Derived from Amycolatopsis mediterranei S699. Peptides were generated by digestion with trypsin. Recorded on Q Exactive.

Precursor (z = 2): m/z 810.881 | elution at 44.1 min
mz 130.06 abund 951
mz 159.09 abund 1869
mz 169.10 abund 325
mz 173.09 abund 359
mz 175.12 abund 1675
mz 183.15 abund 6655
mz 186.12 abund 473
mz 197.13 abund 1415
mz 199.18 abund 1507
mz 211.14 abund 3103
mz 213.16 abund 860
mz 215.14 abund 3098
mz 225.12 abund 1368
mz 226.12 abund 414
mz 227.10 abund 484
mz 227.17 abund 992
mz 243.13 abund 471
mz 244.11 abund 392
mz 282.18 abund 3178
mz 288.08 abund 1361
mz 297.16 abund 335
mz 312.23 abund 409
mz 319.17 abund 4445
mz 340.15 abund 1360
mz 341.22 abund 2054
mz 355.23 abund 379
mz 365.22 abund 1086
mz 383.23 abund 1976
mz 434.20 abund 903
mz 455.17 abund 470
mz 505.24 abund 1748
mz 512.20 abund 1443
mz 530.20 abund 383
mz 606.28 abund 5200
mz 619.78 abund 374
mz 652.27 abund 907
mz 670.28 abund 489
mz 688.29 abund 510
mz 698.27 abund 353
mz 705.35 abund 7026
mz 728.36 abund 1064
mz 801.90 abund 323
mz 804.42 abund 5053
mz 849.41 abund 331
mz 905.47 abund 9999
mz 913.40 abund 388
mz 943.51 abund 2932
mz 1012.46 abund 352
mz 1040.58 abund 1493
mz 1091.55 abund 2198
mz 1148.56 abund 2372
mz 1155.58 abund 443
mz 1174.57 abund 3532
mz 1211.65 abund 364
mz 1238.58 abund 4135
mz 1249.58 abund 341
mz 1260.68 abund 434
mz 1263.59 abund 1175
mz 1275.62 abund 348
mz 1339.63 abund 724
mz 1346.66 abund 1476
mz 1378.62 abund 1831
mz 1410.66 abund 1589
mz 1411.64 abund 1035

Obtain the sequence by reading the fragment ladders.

Precursor at m/z 810.881 and 2+, hence neutral mass 1619.747 Da.

For the y series, read from the C-terminus and start from water plus a proton (19.018):
y1 175.12: +156.10 = R
y3 319.17: +144.05 = a mass that would fit G + S
y4 434.20: +115.03 = D
y5 505.24: +71.04 = A
y6 606.28: +101.04 = T
y7 705.35: +99.07 = V
y8 804.42: +99.07 = V
y9 905.47: +101.05 = T
y10 1091.55: +186.08 = W
y11 1148.56: +57.01 = G
y12 1263.59: +115.03 = D
y13 1378.62: +115.03 = D
MH+ - last y ion: 242.13 = a mass that would fit E + L/I, or K + N

The b ladder begins at 1.007 (a proton) and is read from the N-terminus:
b2 243.13: +242.12 = a mass that would fit E + L/I, or K + N
b 530.20: +287.07 = residues left unassigned

Result: [gap 242.12]DDGWTVVTAD[gap 144.05]R, incomplete where a mass is shown.

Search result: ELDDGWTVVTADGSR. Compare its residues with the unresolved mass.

242.12: EL, 242.127 by calculation
144.05: GS, 144.053 by calculation
Its calculated mass is 1619.743 Da, and the precursor gives 1619.747.

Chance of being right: 99%
Fragment matches: 159.09 (imm W), 173.09 (internal TA), 175.12 (y1), 215.14 (a2), 225.12 (b2-H2O), 243.13 (b2), 244.11 (internal GW), 288.08 (internal DDG), 319.17 (y3), 340.15 (b3-H2O), 434.20 (y4), 455.17 (b4-H2O), 505.24 (y5), 512.20 (b5-H2O), 530.20 (b5), 606.28 (y6), 698.27 (b6-H2O), 705.35 (y7), 804.42 (y8), 905.47 (y9), 1091.55 (y10), 1148.56 (y11), 1263.59 (y12), 1378.62 (y13)
Probable co-eluting peptide: PIATPEVYAEM(ox)LDR, charge 2, m/z 810.90; its peaks: 211.14 (b2), 282.18 (b3), 383.23 (b4), 913.40 (y7), 1238.58 (y10), 1410.66 (y12)